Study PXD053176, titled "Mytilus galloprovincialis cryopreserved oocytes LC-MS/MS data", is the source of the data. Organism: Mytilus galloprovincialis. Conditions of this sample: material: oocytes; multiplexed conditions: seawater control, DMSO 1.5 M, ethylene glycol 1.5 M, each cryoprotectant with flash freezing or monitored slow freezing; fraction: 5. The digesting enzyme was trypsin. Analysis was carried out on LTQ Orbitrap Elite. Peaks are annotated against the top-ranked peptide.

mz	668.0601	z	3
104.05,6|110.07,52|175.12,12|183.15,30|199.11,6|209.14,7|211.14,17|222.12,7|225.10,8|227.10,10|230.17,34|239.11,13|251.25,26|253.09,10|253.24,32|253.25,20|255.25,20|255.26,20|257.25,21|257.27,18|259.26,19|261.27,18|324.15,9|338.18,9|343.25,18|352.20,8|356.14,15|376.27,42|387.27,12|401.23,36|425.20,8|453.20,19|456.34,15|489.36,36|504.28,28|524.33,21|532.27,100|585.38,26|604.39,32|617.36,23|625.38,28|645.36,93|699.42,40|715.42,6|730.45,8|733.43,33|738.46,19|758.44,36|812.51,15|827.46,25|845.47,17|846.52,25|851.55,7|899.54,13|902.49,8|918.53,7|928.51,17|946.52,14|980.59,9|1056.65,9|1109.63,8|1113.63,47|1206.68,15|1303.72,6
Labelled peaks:
* 104.05 = imm. M
* 183.15 = internal-PI-28
* 199.11 = internal-TP
* 211.14 = internal-PI
* 230.17 = tag ion
* 376.27 = y(1)
* 401.23 = b(2)
* 489.36 = y(2)
* 504.28 = a(3)
* 532.27 = b(3)
* 604.39 = y(3)
* 617.36 = a(4)
* 645.36 = b(4)
* 715.42 = y(4)-18
* 730.45 = a(5)
* 733.43 = y(4)
* 758.44 = b(5)
* 827.46 = b(6)-18
* 845.47 = b(6)
* 846.52 = y(5)
* 918.53 = a(7)
* 928.51 = b(7)-18
* 946.52 = b(7)
* 1056.65 = y(7)
Peptide: (tmt)-GNMLLSTPILEDIK(tmt) (firm, 99%)
Modified residues: a TMT 6/10/11-plex tag on the N-terminus and a TMT 6/10/11-plex tag on K14; Bond coverage: 11 of 13; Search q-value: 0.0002; Precursor neutral mass: 2001.158 Da; Residues the ladder does not order: G1-N2, P8-I9
Probably mixed in: (tmt)-LLENLSVDHLPPEEIITHVLR/4 at m/z 667.38, with y(1) 175.12, y(3) 387.27, b(2) 456.34, y(4) 524.33, b(3) 585.38, y(5) 625.38, b(4) 699.42, y(6) 738.46, b(5) 812.51, y(7) 851.55, b(6) 899.54, y(8) 980.59, y(9) 1109.63, b(8) 1113.63, y(10) 1206.68